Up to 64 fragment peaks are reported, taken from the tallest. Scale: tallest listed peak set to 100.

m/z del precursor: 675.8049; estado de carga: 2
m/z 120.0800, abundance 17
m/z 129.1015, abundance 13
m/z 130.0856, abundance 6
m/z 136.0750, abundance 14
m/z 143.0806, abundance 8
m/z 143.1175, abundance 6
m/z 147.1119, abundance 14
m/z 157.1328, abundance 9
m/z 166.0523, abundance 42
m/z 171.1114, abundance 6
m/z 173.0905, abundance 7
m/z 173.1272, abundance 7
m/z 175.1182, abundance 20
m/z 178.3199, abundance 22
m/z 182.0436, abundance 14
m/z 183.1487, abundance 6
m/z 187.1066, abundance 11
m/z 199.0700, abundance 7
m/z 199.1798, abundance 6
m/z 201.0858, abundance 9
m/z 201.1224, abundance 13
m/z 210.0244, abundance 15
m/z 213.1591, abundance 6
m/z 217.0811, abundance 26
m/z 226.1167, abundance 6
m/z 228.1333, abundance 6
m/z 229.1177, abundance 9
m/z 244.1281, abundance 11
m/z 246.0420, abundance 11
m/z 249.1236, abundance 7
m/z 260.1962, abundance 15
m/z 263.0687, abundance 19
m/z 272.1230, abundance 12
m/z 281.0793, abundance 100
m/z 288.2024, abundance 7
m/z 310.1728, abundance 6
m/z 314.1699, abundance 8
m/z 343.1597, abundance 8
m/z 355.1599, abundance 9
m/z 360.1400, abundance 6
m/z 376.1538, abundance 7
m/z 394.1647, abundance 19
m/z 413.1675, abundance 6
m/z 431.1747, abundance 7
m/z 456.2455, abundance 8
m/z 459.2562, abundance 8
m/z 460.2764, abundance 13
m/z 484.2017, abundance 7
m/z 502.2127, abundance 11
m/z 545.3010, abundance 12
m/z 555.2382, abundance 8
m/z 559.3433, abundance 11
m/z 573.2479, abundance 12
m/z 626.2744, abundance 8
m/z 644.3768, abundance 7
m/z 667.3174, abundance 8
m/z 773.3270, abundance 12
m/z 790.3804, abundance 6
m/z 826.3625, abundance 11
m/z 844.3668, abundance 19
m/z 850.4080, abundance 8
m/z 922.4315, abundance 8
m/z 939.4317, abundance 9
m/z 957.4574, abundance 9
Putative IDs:
* AATEEAAEALIDM(+15.99) | 0.99
Calculated monoisotopic mass: 1349.6021 Da
Precursor mass error: -5.0 ppm
Intensity explained: 56%
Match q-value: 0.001
Observed mass: 1349.595 Da
Specificity: one end was not made by the enzyme
Residues the ladder does not order: A7-E8
Ion assignments:
y1 166.0523
y2 281.0793
y3 394.1647
b2 143.0806
b3 244.1281
b5 502.2127
b6 573.2479
b8 773.3270
b9 844.3668
b10 957.4574
y2-64 217.0811
y2-18 263.0687
y3-18 376.1538
b3-18 226.1167
b4-18 355.1599
b5-18 484.2017
b6-18 555.2382
b7-18 626.2744
b9-18 826.3625
b10-18 939.4317
int. AT 173.0905
int. EA 201.0858
int. ID-28 201.1224
int. ID 229.1177
int. EAA 272.1230
int. EAL 314.1699
int. AAEA 343.1597
int. TEE 360.1400
int. ATEE 431.1747

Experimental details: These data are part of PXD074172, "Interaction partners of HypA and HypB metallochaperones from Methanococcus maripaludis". The specimen is from Methanococcus maripaludis. Strep-tagged bait proteins purified on Strep-Tactin resin; bait-containing fractions combined and processed (some as gel bands); LC-MS/MS on Orbitrap Fusion Lumos. Sample conditions: material: Strep-Tactin affinity-purified protein complexes. Protease for the digest: trypsin. Spectra from Orbitrap Fusion Lumos.